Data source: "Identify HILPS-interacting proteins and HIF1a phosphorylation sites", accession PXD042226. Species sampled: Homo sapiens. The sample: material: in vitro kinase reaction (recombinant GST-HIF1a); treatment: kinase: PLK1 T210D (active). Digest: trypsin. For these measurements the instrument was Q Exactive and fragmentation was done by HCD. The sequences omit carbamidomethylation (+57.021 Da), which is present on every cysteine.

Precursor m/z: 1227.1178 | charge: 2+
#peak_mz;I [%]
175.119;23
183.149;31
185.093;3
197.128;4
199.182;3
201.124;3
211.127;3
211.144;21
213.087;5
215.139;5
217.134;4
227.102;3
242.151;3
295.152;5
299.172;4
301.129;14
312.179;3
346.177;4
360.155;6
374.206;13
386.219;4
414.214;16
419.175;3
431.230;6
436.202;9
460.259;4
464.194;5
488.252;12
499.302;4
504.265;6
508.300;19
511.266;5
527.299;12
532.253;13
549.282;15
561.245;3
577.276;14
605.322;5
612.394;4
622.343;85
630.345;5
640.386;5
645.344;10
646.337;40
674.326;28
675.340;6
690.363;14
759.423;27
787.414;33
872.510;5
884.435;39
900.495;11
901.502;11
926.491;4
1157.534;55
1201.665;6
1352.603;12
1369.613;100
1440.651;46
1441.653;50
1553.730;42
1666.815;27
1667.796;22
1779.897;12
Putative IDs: {"PIYGGWLLLAPDGTDFDNPVHR": "almost certain"}
PTMs: none | Molecular formula: C114H165N29O32 | Calculated monoisotopic mass: 2452.2175 Da | Precursor error: +1.4 ppm | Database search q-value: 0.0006 | Protein: Myosin phosphatase Rho-interacting protein (MPRIP, Q6WCQ1) | Species: Homo sapiens | Measured neutral mass: 2452.221 Da | Residues whose order the peaks leave open: P1-I2, P11-D12, G13-D15, F16-D17, P19-V20
Peak labels: {"1369.613": "y12", "622.343": "y5", "1157.534": "y10", "1441.653": "y13 M+1", "1440.651": "y13", "1553.730": "y14", "646.337": "a6", "884.435": "y7", "787.414": "b7", "183.149": "a2", "674.326": "b6", "1666.815": "y15", "759.423": "a7", "175.119": "y1", "211.144": "b2", "508.300": "y4", "414.214": "GGWL internal", "301.129": "GGW internal", "374.206": "b3", "1352.603": "y12-NH3", "488.252": "b5", "1779.897": "y16", "901.502": "b8 M+1", "900.495": "b8", "431.230": "b4", "605.322": "y5-NH3", "213.087": "PD internal", "295.152": "y2-NH3", "464.194": "YGGW internal", "460.259": "a5", "197.128": "PV internal", "185.093": "PD-CO internal", "312.179": "y2"}